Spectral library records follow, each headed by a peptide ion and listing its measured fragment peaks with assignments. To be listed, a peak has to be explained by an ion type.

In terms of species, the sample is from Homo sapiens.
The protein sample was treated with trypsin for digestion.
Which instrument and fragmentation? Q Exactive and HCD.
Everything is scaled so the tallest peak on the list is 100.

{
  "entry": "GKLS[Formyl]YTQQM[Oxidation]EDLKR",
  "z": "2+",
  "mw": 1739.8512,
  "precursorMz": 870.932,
  "moz": [136.075, 169.097, 175.119, 186.123, 271.211, 281.197, 282.181, 299.207, 303.213, 414.236, 416.297, 531.327, 549.302, 577.295, 582.785, 650.349, 660.371, 664.315, 678.346, 689.832, 712.825, 721.832, 743.403, 746.373, 778.371, 788.391, 806.397, 807.400, 810.424, 838.931, 842.422, 861.930, 862.427, 918.435, 934.459, 935.459, 999.518, 1045.502, 1046.492, 1063.518, 1100.566, 1146.544, 1164.564, 1261.565, 1263.630, 1325.564, 1327.630, 1378.657, 1424.648, 1442.654, 1491.736, 1555.745, 1566.749],
  "i": [5, 3, 34, 34, 3, 23, 2, 18, 8, 3, 28, 10, 5, 4, 2, 5, 9, 2, 4, 3, 4, 4, 13, 11, 15, 3, 3, 15, 3, 100, 3, 11, 18, 4, 4, 16, 16, 2, 5, 18, 25, 3, 28, 5, 12, 5, 11, 27, 4, 24, 11, 8, 4],
  "label": ["Imm-Y", "b2-NH3", "y1", "b2", "a3", "b3-H2O", "b3-NH3", "b3", "y2", "b4", "y3", "y4", "a5", "b5", "y9²⁺", "a6", "y5", "y10²⁺", "b6", "y11-CH4SO²⁺", "y11-H2O²⁺", "y11²⁺", "y6-CH4SO", "y12-CH4SO²⁺", "y12²⁺", "b7-H2O", "b7", "y6", "y13-CH4SO²⁺", "parent-CH4SO²⁺", "y13²⁺", "parent-H2O²⁺", "parent-H2O²⁺ M+1", "y7-NH3", "b8", "y7", "y8-CH4SO", "y8-H2O", "y8-NH3", "y8", "y9-CH4SO", "y9-H2O", "y9", "b11-CH4SO", "y10-CH4SO", "b11", "y10", "y11-CH4SO", "y11-H2O", "y11", "y12-CH4SO", "y12", "b13"]
}
P(correct): 90%